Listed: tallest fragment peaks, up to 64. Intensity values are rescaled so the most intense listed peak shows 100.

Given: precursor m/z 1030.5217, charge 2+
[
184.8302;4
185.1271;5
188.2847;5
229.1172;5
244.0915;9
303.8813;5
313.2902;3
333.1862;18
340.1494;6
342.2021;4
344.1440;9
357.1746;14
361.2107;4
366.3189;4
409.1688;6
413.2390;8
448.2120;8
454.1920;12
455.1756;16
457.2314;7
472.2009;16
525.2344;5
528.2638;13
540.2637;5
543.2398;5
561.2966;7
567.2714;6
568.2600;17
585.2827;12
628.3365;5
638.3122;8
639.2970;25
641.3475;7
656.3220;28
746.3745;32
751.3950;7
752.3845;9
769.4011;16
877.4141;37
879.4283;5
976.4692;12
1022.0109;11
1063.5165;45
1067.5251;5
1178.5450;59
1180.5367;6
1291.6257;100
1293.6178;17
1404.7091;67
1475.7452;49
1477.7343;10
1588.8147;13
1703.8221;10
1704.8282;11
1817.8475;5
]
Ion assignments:
| m/z | ion |
|---|---|
| 185.1271 | int. LA |
| 229.1172 | int. DL |
| 244.0915 | b2 |
| 333.1862 | y3 |
| 340.1494 | b3-NH3 |
| 342.2021 | int. LDL |
| 344.1440 | int. DLD |
| 357.1746 | b3 |
| 413.2390 | int. LDLA |
| 448.2120 | y4 |
| 454.1920 | b4-H2O |
| 455.1756 | b4-NH3 |
| 472.2009 | b4 |
| 561.2966 | y5 |
| 567.2714 | b5-H2O |
| 568.2600 | b5-NH3 |
| 585.2827 | b5 |
| 638.3122 | b6-H2O |
| 639.2970 | b6-NH3 |
| 656.3220 | b6 |
| 746.3745 | y7 |
| 751.3950 | b7-H2O |
| 752.3845 | b7-NH3 |
| 769.4011 | b7 |
| 877.4141 | y8 |
| 1022.0109 | parent-NH3^2 |
| 1063.5165 | y10 |
| 1067.5251 | b10-NH3 |
| 1178.5450 | y11 |
| 1291.6257 | y12 |
| 1404.7091 | y13 |
| 1475.7452 | y14 |
| 1588.8147 | y15 |
ID: QDLDLAILDSVMGQLDASR - confident
Mods: none | Formula: C86H146N24O32S | Theoretical neutral mass: 2059.0256 Da | Precursor error: +1.6 ppm | Explained intensity: 82% | Bonds covered: 13 of 18 | Protein: Aminopeptidase NAALADL1 (Naaladl1, Q7M758) | Protein positions: 43-61 | Specificity: one end was not made by the enzyme

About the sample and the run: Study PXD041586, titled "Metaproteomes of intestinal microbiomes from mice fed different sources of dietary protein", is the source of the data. Sample conditions: strain: C57BL/6J; material: feces; treatment: 20% casein protein diet. Proteins were cut into peptides with trypsin. Peptides were fragmented with HCD and the spectra were recorded on Q Exactive HF.